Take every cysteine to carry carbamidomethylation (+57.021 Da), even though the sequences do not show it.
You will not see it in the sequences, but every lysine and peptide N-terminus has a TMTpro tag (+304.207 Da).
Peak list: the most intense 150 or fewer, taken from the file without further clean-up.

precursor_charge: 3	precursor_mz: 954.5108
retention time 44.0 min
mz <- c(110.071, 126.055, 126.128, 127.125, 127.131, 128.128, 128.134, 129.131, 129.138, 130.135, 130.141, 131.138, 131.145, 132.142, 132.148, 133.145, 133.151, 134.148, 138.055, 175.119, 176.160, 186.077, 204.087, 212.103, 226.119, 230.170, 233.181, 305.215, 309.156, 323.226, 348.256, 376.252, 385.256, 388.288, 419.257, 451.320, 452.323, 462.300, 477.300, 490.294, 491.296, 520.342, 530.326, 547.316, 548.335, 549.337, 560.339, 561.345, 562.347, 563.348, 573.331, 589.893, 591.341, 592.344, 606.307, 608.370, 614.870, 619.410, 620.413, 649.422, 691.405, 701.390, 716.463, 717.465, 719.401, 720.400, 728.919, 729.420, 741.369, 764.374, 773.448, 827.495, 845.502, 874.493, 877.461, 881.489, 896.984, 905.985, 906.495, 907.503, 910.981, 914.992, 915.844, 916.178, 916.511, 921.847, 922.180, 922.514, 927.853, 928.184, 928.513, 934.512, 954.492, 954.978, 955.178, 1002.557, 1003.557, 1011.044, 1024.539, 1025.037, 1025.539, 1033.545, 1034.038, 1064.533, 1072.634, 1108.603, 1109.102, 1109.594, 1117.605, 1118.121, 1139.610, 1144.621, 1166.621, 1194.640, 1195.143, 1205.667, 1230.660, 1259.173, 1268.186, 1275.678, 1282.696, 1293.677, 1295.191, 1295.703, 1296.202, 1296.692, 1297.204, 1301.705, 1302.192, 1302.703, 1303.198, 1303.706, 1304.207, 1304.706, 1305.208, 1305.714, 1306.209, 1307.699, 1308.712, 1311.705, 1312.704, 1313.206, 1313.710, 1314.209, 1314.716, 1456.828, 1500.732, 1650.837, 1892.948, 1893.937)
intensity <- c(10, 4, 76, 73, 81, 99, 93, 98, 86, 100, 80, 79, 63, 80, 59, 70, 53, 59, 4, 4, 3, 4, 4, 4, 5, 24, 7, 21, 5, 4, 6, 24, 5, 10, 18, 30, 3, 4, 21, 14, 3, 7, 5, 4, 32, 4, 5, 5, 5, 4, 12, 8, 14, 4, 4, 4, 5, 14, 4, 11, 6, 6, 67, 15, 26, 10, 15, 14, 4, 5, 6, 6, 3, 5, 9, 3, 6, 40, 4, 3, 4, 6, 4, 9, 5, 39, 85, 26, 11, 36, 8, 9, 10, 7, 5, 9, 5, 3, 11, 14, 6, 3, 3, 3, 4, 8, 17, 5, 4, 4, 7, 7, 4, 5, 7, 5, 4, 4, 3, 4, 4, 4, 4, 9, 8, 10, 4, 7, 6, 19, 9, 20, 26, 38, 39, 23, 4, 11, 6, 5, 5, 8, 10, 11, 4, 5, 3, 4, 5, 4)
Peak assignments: 110.071 = immonium H, 126.128 = reporter ion, 127.125 = reporter ion, 127.131 = reporter ion, 128.128 = reporter ion, 128.134 = reporter ion, 129.131 = reporter ion, 129.138 = reporter ion, 130.135 = reporter ion, 130.141 = reporter ion, 131.138 = reporter ion, 131.145 = reporter ion, 132.142 = reporter ion, 132.148 = reporter ion, 133.145 = reporter ion, 133.151 = reporter ion, 134.148 = reporter ion, 305.215 = tag ion, 348.256 = a1, 376.252 = b1, 451.320 = y1, 452.323 = y1 isotope, 477.300 = b2, 520.342 = a3, 530.326 = b3-H2O, 548.335 = b3, 549.337 = b3 isotope, 614.870 = y8++, 619.410 = y3, 620.413 = y3 isotope, 716.463 = y4, 717.465 = y4 isotope, 728.919 = y10++, 729.420 = y10++ isotope, 741.369 = int(PMRQVE), 773.448 = b5, 827.495 = y5-H2O, 845.502 = y5, 874.493 = b6, 881.489 = y13-H3PO4++, 921.847 = parent-H3PO4+++, 922.180 = parent-H3PO4+++ isotope, 922.514 = parent-H3PO4+++ 2nd isotope, 1002.557 = b7, 1003.557 = b7 isotope, 1024.539 = b16-H3PO4++, 1025.037 = b16-H3PO4++ isotope, 1025.539 = b16-H3PO4++ 2nd isotope, 1072.634 = y7, 1108.603 = y17-H3PO4++, 1109.102 = y17-H3PO4++ isotope, 1109.594 = y17-H3PO4++ 2nd isotope, 1139.610 = b8, 1194.640 = y19-H3PO4++, 1195.143 = y19-H3PO4++ isotope, 1307.699 = b10-H3PO4, 1308.712 = b10-H3PO4 isotope, 1456.828 = y10
Ranking:
1) ATAPQTQHVS(ph)PMRQVEPPAK (probable)
Mods: phosphorylation on S10; Calculated monoisotopic mass: 2860.4916 Da; Precursor error: +6.6 ppm; Intensity explained: 70%; Bonds covered: 14 of 19; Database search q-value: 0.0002

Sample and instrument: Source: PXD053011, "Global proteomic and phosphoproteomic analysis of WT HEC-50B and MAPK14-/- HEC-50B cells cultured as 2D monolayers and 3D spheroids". This sample is of Homo sapiens origin. Conditions of this sample: strain: HEC-50B; material: cells; time: 12 days culture; extract: phosphopeptides (Fe-NTA enrichment); mixed conditions: wild type and MAPK14 knockout, 2D monolayer and 3D spheroid; fraction: 4. Proteins were cut into peptides with trypsin. Spectra were acquired by HCD fragmentation; the instrument was Orbitrap Exploris 480.